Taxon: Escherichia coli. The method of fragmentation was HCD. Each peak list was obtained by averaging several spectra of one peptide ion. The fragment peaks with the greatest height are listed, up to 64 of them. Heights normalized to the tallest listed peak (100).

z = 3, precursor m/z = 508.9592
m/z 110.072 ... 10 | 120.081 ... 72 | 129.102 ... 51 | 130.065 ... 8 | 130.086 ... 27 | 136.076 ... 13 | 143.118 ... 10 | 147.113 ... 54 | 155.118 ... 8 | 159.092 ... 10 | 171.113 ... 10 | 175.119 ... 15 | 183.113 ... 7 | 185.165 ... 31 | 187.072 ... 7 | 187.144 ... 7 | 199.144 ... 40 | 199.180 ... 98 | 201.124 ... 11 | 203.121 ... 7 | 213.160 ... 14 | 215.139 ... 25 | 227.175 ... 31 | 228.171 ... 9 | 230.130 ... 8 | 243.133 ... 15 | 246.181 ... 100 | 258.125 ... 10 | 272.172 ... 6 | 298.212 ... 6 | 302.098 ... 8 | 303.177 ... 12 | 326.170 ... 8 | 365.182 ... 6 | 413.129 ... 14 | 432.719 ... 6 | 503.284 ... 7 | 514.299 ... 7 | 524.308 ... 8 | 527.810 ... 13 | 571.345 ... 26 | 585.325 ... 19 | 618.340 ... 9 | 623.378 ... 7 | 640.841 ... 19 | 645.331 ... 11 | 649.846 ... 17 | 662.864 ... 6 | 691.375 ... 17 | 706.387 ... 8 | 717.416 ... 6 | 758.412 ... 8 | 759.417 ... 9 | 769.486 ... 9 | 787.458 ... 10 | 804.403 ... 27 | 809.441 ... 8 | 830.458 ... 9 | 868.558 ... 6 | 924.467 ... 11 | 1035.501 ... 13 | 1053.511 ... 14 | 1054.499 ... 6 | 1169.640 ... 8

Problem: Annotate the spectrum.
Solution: y1 = 147.11, y2 = 246.18, y5 = 571.35, y10 = 1169.64, y10++ = 585.33, y11++ = 649.85, y12++ = 706.39, b2 = 227.18, y1-H2O = 129.10, y1-NH3 = 130.09, y2-H2O = 228.17, y11-H2O++ = 640.84, a2 = 199.18, p-NH3+++ = 503.28, internal PLD = 326.17

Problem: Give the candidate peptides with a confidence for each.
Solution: ILENGEVK[Propionamide]PLDVK (0.99)

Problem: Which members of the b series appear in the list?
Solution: b2.

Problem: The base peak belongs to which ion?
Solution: m/z 246.181 is y2: the last 2 residues (VK), charge 1+.